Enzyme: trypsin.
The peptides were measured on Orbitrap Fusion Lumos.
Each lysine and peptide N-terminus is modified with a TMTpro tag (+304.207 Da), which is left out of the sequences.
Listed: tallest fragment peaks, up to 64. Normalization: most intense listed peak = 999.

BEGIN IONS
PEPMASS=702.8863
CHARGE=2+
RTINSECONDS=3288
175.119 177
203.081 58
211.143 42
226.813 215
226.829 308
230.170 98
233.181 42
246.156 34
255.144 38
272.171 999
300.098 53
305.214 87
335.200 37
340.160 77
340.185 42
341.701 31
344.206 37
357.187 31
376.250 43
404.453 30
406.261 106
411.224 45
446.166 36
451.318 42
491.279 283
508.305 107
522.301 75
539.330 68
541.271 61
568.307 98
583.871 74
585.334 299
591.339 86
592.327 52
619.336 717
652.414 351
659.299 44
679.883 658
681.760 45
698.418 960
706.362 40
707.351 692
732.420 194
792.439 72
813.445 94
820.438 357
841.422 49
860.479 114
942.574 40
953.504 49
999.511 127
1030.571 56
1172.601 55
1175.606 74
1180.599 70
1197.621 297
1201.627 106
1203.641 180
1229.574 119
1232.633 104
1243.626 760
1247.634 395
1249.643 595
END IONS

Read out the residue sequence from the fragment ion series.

In neutral form, the 2+ precursor at m/z 702.8863 has a mass of 1403.758 Da.

y ladder as read from the C-terminus, with water plus a proton (19.018) as the base:
y1 175.119: +156.101 = R
y2 246.156: +71.037 = A
y? 585.334: +339.178 = a gap of unknown composition
y? 698.418: +113.084 = L/I
y? 813.445: +115.027 = D
y? 999.511: +186.066 = possibly W, or A + D, or E + G (order not shown)
Going from the last y ion to the whole peptide (MH+): 405.25 = T with the terminal +304.21

Stepping through the b ions from the N-terminus, beginning from a proton (1.007):
b1 406.261: +405.254 = T with the terminal +304.21
b? 592.327: +186.066 = possibly W, or A + D, or E + G (order not shown)
b? 707.351: +115.024 = D
b? 820.438: +113.087 = L/I
b? 1030.571: +210.133 = possibly L/I + P (order not shown)
MH+ - H2O - last b ion: 356.18 = a gap of unknown composition

Given the precursor mass, the b ion at 1030.571 and the y ion at 246.156 break bonds that are 129.05 apart: perhaps E

Putting the steps together: T[186.066]DL[210.133][129.05]AR. This is not a full sequence. L stands for leucine or isoleucine, which have the same mass.

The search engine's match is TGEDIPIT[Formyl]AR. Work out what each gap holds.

186.066 = GE (calculated 186.064)
210.133 = PI (calculated 210.137)
129.05 = T[Formyl] (calculated 129.043)
The whole peptide comes to 1403.758 Da, against 1403.758 measured.

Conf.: 0.90
Assigned peaks: 175.119 is y_1, 246.156 is y_2, 585.334 is y_5, 698.418 is y_6, 813.445 is y_7, 999.511 is y_9, 406.261 is b_1, 592.327 is b_3, 707.351 is b_4, 820.438 is b_5, 1030.571 is b_7, 357.187 is y_3-H2O, 568.307 is y_5-NH3, 792.439 is a_5, 340.185 is internal-PIT[Formyl], 411.224 is internal-PIT[Formyl]A, 305.214 is intact tag